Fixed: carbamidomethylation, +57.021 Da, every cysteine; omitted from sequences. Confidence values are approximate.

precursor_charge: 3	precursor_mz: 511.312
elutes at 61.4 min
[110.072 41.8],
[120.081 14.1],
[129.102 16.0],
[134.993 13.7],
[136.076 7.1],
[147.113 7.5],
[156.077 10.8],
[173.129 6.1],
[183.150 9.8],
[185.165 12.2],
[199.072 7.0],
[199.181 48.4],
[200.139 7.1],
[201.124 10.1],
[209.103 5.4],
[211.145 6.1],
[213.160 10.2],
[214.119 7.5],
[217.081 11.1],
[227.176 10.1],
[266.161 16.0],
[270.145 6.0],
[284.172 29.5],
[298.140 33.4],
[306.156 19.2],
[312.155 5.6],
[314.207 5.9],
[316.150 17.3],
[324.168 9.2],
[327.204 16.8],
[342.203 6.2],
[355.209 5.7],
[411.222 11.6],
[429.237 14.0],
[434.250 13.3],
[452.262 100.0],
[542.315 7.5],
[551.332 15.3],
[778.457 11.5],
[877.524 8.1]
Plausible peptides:
1. LLDTVLVNLVPAHK (99%)
Formula: C71H122N18O19
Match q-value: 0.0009
Source protein: Sister chromatid cohesion protein PDS5 homolog B (Pds5b, Q4VA53)
Residues whose order the peaks leave open: T4-V5, N8-L9
Assigned peaks: imm(H) (110.072) | y1-H2O (129.102) | y1 (147.113) | int. TV-CO (173.129) | int. VL-CO (185.165) | int. DT-H2O (199.072) | a2 (199.181) | int. TV (201.124) | int. AH (209.103) | int. VL (213.160) | int. VN (214.119) | int. DT (217.081) | b2 (227.176) | y2-H2O (266.161) | y2 (284.172) | int. DTV-H2O (298.140) | int. PAH (306.156) | a3 (314.207) | int. DTV (316.150) | int. LVN (327.204) | b3 (342.203) | y3 (355.209) | int. LDTV (429.237) | y4-H2O (434.250) | y4 (452.262) | b5 (542.315) | y5 (551.332) | y7 (778.457) | y8 (877.524)

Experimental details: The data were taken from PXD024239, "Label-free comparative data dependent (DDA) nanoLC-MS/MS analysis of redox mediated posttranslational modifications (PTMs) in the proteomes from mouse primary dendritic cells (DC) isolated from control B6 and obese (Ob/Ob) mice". Sampled organism(s): Mus musculus. The study asks whether obesity and type 2 diabetes-like metabolic conditions increase glycation, glycoxidation and carbonylation of proteins in antigen presenting cells. Dendritic cells were isolated from leptin-deficient Ob/Ob mice and age-matched C57BL/6 controls in biological triplicates, and label-free bottom-up proteomics mapped redox-mediated post-translational modifications. Splenic dendritic cells (Flt3-L expanded) lysed; reduced (TCEP), alkylated (iodoacetamide), digested with Lys-C, trypsin and Glu-C; C18 desalted. Easy nLC 1000, 120 min gradient, Q Exactive HF positive DDA top15 HCD; technical duplicates. enzyme=trypsin. Tandem mass spectra were obtained on Q Exactive HF.